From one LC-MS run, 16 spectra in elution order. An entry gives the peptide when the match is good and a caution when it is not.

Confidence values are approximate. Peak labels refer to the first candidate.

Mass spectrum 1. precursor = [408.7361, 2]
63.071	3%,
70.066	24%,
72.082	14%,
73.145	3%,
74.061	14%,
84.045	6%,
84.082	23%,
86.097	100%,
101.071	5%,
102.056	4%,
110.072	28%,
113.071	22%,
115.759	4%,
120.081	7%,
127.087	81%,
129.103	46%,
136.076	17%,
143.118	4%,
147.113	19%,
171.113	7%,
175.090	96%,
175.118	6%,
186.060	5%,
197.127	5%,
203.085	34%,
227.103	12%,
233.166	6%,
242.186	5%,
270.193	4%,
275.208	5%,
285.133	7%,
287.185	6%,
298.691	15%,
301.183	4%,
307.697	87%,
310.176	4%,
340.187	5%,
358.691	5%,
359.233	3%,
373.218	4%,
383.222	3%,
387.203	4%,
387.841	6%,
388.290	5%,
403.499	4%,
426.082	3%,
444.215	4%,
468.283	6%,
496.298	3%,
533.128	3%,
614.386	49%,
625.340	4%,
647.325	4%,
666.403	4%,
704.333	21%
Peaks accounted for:
- y1 +K, 147.113
- y2 +K, 275.208
- y3 +L, 388.290
- y5 +PE, 614.386
- y5 2+, 307.697
- y6 2+ +M, 373.218
- b2 +AM, 203.085
- y1-H2O, 129.103
- y5-H2O 2+, 298.691
- a2, 175.090
- internal PE, 227.103
- internal LK, 242.186
- internal PEL, 340.187
- internal PELK, 468.283
- immonium P, 70.066
- immonium E-H2O, 84.045
- immonium K-NH3, 84.082
- immonium L/I, 86.097
- immonium E, 102.056
Possible peptides:
1. AMPELKK (weak)

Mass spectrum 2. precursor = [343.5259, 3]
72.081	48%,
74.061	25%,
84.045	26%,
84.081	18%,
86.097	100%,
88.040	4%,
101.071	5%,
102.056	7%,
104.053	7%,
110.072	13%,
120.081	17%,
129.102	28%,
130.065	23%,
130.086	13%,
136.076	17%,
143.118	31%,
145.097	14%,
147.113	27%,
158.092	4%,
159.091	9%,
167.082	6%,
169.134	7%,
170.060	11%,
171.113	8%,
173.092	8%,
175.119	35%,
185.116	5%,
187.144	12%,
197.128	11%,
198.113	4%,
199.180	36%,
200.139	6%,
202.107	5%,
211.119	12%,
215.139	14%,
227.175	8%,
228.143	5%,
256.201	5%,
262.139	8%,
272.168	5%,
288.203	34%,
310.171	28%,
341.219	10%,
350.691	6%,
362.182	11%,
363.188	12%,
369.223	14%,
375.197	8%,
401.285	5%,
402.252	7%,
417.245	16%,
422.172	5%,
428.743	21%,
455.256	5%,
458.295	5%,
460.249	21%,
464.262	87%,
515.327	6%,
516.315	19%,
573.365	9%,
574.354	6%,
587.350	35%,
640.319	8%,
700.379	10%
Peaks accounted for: none made
Possible peptides: unassigned

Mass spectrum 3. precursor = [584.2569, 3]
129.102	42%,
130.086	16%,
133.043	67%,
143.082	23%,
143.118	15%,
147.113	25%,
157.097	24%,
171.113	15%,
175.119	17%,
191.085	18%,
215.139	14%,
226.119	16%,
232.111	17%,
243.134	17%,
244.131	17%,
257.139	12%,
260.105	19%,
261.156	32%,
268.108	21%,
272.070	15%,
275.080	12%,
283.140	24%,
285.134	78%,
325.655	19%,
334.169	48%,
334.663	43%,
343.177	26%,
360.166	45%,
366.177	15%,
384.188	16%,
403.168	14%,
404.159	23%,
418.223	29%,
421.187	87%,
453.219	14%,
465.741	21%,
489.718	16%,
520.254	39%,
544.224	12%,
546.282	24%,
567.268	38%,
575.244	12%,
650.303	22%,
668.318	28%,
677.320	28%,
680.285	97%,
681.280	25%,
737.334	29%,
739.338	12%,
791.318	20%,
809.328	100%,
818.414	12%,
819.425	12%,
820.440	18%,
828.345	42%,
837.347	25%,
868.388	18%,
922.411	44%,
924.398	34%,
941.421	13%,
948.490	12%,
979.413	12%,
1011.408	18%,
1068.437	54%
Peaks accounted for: none made
Possible peptides: not identified

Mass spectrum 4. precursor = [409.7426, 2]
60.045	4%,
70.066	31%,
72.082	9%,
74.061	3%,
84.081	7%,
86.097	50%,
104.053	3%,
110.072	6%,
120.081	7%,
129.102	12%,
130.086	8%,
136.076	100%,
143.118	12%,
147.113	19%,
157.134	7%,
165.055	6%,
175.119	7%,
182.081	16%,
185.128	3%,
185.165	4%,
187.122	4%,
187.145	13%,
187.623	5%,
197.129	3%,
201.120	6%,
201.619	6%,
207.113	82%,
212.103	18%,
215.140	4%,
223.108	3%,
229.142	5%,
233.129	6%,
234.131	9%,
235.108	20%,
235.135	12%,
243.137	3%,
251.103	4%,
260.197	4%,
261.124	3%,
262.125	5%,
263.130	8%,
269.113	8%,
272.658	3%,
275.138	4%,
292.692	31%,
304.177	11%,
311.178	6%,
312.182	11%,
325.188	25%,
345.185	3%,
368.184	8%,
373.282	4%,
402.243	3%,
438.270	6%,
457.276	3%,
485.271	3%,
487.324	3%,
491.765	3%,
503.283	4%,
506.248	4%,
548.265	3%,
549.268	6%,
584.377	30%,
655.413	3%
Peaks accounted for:
- y1 +K, 147.113
- y2 +I, 260.197
- y3 +I, 373.282
- y4 +N, 487.324
- y5 +P, 584.377
- y5 2+, 292.692
- y6 +A, 655.413
- b2 +YA, 235.108
- y1-H2O, 129.102
- y1-NH3, 130.086
- a2, 207.113
- internal PN, 212.103
- internal PNI, 325.188
- internal PNII, 438.270
- immonium P, 70.066
- immonium K-NH3, 84.081
- immonium L/I, 86.097
- immonium Y, 136.076
Possible peptides:
1. YAPNIIK (strong)
Intensity explained: 63%

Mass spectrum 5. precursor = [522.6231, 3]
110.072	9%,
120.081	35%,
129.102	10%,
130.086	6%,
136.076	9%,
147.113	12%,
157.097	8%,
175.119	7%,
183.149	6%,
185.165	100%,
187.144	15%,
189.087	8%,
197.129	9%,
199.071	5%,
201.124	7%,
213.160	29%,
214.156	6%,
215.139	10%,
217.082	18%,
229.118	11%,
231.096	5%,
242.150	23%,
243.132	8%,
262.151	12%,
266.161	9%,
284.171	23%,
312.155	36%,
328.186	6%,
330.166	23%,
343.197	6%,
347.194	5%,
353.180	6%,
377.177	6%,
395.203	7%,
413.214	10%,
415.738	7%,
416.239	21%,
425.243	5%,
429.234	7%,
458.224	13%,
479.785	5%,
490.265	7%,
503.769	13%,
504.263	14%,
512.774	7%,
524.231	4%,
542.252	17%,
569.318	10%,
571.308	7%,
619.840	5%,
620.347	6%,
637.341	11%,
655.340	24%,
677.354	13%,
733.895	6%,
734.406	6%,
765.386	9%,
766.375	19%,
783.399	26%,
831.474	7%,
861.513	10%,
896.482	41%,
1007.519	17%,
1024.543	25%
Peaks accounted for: none made
Possible peptides: unidentified

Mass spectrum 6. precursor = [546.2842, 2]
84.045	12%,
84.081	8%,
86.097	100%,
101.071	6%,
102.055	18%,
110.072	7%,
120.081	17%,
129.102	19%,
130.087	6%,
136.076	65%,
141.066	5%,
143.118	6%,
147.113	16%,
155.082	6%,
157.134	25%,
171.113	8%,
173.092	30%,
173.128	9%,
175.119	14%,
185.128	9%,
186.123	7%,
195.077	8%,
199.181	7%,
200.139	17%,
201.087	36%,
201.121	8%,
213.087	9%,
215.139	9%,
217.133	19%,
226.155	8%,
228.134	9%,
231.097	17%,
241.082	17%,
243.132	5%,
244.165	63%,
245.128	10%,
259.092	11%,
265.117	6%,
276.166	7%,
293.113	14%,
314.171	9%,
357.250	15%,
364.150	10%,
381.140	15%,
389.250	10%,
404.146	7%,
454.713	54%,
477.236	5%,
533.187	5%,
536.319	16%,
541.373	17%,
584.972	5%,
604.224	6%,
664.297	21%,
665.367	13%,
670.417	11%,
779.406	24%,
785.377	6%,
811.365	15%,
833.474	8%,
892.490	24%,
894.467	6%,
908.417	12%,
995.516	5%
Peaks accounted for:
- y1 +K, 147.113
- y2 +P, 244.165
- y3 +L, 357.250
- y5 +AL, 541.373
- y6 +E, 670.417
- y7 +Y, 833.474
- b2 +EE, 259.092
- y1-H2O, 129.102
- y1-NH3, 130.087
- y2-H2O, 226.155
- b2-H2O, 241.082
- b3-H2O, 404.146
- b4-H2O, 533.187
- b5-H2O, 604.224
- a1, 102.055
- a2, 231.097
- internal YEA, 364.150
- internal YEAL, 477.236
- immonium E-H2O, 84.045
- immonium K-NH3, 84.081
- immonium L/I, 86.097
- immonium Y, 136.076
Possible peptides:
1. EEYEALLPK (very strong)
Intensity explained: 45%
Looks chimeric with: AELNEFLTR (2+, m/z 546.79): y1 175.119, b2 201.087, y2 276.166, b3 314.171, y3 389.250, y4 536.319, y6 779.406, y7 892.490

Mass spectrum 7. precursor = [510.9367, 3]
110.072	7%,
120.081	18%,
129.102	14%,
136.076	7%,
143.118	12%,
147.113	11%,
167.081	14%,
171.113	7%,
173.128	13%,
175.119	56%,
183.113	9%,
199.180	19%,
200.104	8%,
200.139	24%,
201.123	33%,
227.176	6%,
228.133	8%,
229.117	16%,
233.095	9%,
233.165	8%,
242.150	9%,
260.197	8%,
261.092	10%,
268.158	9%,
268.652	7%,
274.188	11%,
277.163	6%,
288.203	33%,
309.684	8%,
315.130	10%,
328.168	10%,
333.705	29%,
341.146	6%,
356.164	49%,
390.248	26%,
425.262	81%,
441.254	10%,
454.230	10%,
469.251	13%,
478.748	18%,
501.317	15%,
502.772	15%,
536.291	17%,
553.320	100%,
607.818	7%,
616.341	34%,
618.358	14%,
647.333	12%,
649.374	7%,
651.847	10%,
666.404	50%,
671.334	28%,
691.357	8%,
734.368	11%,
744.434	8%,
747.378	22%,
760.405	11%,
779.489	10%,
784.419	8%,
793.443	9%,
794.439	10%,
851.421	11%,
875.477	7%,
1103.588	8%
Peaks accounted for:
- y1 +R, 175.119
- y2 +V, 274.188
- y6, 691.357
- b3 +PEN, 341.146
- b4 +L, 454.230
Possible peptides:
1. PENLVVSTSC[Carbamidomethyl]GLVR (moderate)

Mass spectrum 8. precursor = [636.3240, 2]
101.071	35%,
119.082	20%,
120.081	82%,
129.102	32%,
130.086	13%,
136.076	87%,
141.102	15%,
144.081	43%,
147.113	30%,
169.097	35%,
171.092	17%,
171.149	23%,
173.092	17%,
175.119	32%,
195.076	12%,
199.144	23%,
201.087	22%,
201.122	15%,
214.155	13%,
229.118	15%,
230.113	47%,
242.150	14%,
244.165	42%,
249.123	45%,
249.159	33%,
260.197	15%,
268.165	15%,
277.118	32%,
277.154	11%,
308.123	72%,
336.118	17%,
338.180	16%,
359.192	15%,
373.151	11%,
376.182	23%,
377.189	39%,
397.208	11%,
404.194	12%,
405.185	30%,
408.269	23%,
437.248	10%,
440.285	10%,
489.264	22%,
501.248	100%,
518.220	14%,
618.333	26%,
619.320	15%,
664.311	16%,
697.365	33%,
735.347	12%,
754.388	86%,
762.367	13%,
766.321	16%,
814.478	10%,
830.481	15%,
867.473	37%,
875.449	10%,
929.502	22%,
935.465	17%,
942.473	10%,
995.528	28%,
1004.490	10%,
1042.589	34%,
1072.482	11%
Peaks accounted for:
- y1 +R, 175.119
- y2 +Y, 338.180
- y3 +V, 437.248
- y5 +PY, 697.365
- y6 +G, 754.388
- y7 +L, 867.473
- y8 +Q, 995.528
- b2 +FE, 277.118
- a2, 249.123
- internal LGP, 268.165
- immonium Q, 101.071
- immonium F, 120.081
- immonium Y, 136.076
Possible peptides:
1. FEQLGPYVYR (strong)
Intensity explained: 32%

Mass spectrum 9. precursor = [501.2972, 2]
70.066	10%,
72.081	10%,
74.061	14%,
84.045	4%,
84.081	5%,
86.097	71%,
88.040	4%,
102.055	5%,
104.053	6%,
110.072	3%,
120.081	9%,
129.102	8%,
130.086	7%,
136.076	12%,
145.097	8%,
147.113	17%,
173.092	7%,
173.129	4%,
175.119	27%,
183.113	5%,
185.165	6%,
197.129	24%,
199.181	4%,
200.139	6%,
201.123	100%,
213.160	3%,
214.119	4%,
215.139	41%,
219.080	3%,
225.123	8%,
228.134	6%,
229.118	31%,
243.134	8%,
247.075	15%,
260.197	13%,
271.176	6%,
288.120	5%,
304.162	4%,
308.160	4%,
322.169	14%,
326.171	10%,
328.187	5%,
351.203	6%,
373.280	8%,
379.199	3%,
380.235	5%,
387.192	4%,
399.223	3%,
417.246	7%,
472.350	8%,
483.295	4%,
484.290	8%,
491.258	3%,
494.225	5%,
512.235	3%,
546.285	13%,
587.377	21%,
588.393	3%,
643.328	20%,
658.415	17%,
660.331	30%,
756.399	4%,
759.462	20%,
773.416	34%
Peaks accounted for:
- y1 +K, 147.113
- y2 +L, 260.197
- y3 +L, 373.280
- y4 +V, 472.350
- y5 +D, 587.377
- y6 +A, 658.415
- y7 +T, 759.462
- y7 2+, 380.235
- b2 +EL, 243.134
- y1-H2O, 129.102
- y1-NH3, 130.086
- b2-H2O, 225.123
- b3-H2O, 326.171
- b5-H2O, 512.235
- a1, 102.055
- a2, 215.139
- internal TAD, 288.120
- internal DVL, 328.187
- internal ADVL, 399.223
- immonium V, 72.081
- immonium T, 74.061
- immonium E-H2O, 84.045
- immonium K-NH3, 84.081
- immonium L/I, 86.097
- immonium D, 88.040
Possible peptides:
1. ELTADVLLK (very strong)
Intensity explained: 41%

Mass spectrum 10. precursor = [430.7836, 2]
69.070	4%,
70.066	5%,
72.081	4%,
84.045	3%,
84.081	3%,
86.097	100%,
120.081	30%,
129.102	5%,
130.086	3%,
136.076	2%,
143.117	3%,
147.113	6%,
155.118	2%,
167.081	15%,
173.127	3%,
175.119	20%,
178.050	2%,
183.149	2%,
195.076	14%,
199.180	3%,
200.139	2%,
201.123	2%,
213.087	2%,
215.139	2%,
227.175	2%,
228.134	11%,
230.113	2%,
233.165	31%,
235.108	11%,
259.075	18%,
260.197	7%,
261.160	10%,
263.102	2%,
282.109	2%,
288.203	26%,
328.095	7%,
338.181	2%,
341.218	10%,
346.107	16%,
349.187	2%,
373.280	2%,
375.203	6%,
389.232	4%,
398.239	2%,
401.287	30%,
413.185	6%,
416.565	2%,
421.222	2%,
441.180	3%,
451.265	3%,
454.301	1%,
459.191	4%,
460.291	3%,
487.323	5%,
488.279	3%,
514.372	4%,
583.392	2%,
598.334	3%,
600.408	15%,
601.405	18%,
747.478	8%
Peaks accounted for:
- y1 +K, 147.113
- y2 +L, 260.197
- y3 +I, 373.280
- y4 +N, 487.323
- y5 +L, 600.408
- y6 +F, 747.478
- b2 +IF, 261.160
- y1-H2O, 129.102
- y1-NH3, 130.086
- a2, 233.165
- internal IL-CO, 199.180
- internal LN-CO, 200.139
- internal IL, 227.175
- internal LN, 228.134
- internal LNI, 341.218
- internal FLN, 375.203
- internal LNIL, 454.301
- immonium K-NH3, 84.081
- immonium L/I, 86.097
- immonium F, 120.081
Possible peptides:
1. IFLNILK (strong)
Intensity explained: 50%

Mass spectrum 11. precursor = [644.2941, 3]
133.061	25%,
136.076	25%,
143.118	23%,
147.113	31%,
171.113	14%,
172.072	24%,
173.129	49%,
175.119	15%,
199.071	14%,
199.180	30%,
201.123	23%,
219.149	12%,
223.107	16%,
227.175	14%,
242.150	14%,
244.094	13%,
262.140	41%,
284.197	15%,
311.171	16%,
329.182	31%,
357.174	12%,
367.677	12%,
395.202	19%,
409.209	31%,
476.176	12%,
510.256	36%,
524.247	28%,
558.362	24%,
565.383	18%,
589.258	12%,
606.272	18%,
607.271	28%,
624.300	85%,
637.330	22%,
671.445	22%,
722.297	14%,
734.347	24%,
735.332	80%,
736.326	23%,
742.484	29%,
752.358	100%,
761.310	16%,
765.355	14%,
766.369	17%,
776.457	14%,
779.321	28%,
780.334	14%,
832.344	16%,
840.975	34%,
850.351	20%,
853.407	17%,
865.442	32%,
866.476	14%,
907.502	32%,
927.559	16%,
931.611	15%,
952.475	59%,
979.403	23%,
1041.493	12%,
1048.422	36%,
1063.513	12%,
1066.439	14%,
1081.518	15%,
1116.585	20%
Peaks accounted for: none made
Possible peptides: none found

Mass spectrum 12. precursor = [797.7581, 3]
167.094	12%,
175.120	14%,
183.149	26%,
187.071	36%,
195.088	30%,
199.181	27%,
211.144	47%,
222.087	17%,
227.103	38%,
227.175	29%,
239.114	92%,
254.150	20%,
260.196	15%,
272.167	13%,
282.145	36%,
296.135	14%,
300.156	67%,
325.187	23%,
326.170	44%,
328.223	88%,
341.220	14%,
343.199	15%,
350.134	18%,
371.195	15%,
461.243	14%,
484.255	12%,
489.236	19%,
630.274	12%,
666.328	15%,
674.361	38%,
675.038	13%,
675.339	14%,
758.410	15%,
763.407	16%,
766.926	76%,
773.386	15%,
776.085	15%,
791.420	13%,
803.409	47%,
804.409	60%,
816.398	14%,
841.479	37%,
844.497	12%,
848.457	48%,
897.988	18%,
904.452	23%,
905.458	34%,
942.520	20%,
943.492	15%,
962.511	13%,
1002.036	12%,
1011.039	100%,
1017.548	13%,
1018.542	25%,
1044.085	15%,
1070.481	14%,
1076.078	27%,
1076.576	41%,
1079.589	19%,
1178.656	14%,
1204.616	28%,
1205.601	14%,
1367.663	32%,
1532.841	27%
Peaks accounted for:
- y9, 841.479
- y10 +T, 942.520
- y11 +H, 1079.589
- y12 +V, 1178.656
- y16, 1532.841
- y16 2+, 766.926
- y17 2+ +Y, 848.457
- y18 2+ +V, 897.988
- y19 2+ +E, 962.511
- y20 2+ +P, 1011.039
- b2 +EG, 187.071
- b3 +L, 300.156
- b4 +A, 371.195
- y16-NH3 2+, 758.410
- y20-H2O 2+, 1002.036
- b3-H2O, 282.145
- a4, 343.199
- internal PAGV, 325.187
- internal PEV, 326.170
- internal PEVY, 489.236
Possible peptides:
1. EGLAPEVYPGSIVHTPAGVEALGK (strong)
Intensity explained: 37%

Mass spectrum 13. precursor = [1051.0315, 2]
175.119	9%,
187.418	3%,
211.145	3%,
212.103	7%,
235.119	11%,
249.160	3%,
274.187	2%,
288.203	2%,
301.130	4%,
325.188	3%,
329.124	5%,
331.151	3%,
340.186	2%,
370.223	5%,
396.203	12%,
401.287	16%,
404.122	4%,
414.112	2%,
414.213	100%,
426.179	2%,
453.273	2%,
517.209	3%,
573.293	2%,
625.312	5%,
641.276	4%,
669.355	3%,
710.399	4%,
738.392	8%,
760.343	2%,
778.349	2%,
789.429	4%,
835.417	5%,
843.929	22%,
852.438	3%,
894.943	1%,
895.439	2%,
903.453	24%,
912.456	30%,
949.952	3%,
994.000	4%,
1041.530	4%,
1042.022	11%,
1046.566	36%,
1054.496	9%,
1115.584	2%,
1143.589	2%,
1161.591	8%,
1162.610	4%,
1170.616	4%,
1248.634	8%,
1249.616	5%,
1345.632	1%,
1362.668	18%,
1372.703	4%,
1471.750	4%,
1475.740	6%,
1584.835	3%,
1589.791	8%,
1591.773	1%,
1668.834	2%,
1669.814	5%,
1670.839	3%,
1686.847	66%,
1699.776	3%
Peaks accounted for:
- y1 +R, 175.119
- y2 +V, 274.187
- y10, 1170.616
- y12 +TT, 1372.703
- y13 +V, 1471.750
- y14 +I, 1584.835
- b4, 404.122
- b5 +I, 517.209
- parent-H2O 2+, 1042.022
Possible peptides:
1. C[Carbamidomethyl]DGAIIVTTPQQVSIEDVR (weak)

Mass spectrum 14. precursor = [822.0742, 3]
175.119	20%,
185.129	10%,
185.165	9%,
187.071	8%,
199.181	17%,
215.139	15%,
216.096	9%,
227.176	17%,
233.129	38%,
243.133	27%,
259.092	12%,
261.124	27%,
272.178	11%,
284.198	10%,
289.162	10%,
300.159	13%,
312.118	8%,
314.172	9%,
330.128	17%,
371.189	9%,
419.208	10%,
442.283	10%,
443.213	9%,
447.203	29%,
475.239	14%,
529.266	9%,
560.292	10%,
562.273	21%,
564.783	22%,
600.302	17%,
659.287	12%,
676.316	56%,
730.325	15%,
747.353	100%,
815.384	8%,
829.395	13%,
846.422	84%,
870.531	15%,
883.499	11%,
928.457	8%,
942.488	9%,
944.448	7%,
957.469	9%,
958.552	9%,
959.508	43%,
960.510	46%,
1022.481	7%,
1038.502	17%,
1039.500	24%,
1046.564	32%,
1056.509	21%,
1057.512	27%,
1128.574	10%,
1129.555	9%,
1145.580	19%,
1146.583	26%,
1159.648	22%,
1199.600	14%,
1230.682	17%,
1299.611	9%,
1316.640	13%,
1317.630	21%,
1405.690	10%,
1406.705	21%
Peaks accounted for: none made
Possible peptides: none found
Part of the spectrum fits: ILGWGEQNGTPYWLVANSWNR (3+, m/z 821.07): y1 175.119, b2 227.176, b3 284.198, y2 289.162, y3 475.239, y4 562.273, y5 676.316, y6 747.353, y7 846.422, y8 959.508, b10 1056.509, y9 1145.580

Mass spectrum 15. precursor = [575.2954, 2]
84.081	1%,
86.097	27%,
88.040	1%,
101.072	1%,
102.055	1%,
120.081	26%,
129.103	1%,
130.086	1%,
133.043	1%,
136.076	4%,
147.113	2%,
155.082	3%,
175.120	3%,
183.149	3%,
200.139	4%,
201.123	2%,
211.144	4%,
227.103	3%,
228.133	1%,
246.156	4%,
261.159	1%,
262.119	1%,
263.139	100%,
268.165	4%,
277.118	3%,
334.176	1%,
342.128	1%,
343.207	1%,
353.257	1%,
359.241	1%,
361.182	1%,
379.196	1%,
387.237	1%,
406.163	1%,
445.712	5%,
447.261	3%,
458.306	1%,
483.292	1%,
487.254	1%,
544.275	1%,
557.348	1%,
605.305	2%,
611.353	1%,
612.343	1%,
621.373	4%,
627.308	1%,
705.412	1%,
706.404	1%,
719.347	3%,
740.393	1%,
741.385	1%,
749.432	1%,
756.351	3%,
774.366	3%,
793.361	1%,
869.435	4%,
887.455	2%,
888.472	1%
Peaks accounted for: none made
Possible peptides: no confident match

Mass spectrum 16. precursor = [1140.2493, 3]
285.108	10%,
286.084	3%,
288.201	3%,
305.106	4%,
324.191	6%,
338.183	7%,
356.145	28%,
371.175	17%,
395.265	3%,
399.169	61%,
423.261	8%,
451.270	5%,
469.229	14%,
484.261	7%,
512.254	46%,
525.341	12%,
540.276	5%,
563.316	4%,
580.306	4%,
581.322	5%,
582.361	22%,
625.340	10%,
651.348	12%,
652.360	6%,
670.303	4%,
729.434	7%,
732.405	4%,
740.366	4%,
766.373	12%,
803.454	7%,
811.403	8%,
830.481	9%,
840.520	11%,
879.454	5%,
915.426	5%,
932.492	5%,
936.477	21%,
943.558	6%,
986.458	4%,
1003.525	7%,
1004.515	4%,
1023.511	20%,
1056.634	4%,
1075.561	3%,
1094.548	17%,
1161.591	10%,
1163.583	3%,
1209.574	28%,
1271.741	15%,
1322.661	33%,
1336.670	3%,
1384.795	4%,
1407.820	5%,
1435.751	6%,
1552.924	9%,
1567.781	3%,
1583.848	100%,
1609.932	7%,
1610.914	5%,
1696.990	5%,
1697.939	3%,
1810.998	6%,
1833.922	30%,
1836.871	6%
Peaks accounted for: none made
Possible peptides: unknown

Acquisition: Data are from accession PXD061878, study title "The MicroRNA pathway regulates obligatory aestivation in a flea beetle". Taxonomy: Psylliodes chrysocephalus. The sample: material: whole body, adult females (pool of 4). The protease here was trypsin. Which instrument and fragmentation? Q Exactive and HCD.